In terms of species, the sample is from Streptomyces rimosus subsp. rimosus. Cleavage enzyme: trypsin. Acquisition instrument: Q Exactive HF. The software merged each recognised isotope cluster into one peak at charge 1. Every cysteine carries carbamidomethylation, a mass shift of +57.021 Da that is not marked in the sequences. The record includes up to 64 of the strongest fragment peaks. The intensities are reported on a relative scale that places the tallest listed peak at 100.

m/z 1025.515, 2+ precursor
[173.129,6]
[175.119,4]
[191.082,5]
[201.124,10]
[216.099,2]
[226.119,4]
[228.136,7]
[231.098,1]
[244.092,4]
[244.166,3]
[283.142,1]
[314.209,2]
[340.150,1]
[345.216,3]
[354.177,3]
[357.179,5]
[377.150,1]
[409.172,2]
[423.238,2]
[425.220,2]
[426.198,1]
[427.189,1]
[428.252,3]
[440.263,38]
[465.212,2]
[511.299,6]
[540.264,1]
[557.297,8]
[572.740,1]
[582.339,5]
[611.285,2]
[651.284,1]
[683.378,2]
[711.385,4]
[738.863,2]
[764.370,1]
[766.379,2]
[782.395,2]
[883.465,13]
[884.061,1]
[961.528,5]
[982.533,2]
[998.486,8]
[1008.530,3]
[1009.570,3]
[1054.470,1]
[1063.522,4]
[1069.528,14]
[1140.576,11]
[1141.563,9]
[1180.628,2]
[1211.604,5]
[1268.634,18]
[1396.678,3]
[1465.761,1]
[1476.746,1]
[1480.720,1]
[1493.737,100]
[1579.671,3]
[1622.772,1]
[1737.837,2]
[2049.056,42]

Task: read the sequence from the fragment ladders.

For precursor m/z 1025.515 and charge 2+: neutral mass 2049.015 Da.

The y-ion series, read from the C-terminus, with a start of 19.018 (water plus a proton):
y1 175.119: +156.101 = R
y 440.263: +265.144 = a gap, perhaps H + K
y 511.299: +71.036 = A
y 582.339: +71.040 = A
y 711.385: +129.046 = E
y 883.465: +172.080 = a gap, perhaps A + T
y 998.486: +115.021 = D
y 1069.528: +71.042 = A
y 1140.576: +71.048 = A
y 1211.604: +71.028 = A
y 1396.678: +185.074 = a gap, perhaps A + N, or G + Q
y 1493.737: +97.059 = P
y 1622.772: +129.035 = E
What is left from the last y ion to MH+: 427.25 = a gap (residues unknown)

b ladder (N-terminus first), start = proton (1.007):
b2 201.124: +200.117 = a gap, perhaps L/I + S, or T + V
b3 314.209: +113.085 = L/I
b4 428.252: +114.043 = N
b5 557.297: +129.045 = E
b7 782.395: +225.098 = a gap, perhaps P + Q

From b 782.395, y 1396.678 and the neutral mass: 128.04 = Q
From b 782.395, y 1211.604 and the neutral mass: 57.03 = G

These steps get as far as [200.117 Da]LNEPQGAAAD[172.080 Da]EAA[265.144 Da]R, leaving the gaps open. I and L are not distinguished.

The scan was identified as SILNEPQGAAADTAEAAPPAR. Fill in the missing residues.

200.117: SI, 200.116 by calculation
172.080: TA, 172.085 by calculation
265.144: PPA, 265.143 by calculation
The whole peptide comes to 2049.013 Da, against 2049.015 measured.

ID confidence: firm
Labelled peaks: y1 +R (175.119), y4 +PPA (440.263), y5 +A (511.299), y6 +A (582.339), y7 +E (711.385), y9 +TA (883.465), y10 +D (998.486), y11 +A (1069.528), y12 +A (1140.576), y13 +A (1211.604), y15 +QG (1396.678), y16 +P (1493.737), y17 +E (1622.772), b2 +SI (201.124), b3 +L (314.209), b4 +N (428.252), b5 +E (557.297), b7 +PQ (782.395), b13 (1268.634), y4-NH3 (423.238), y16-NH3(2+) (738.863), b5-NH3 (540.264), a2 (173.129), internal NE-CO (216.099), internal PQ (226.119), internal LN (228.136), internal NE (244.092), internal PQG (283.142), internal PQGA (354.177), internal LNE (357.179)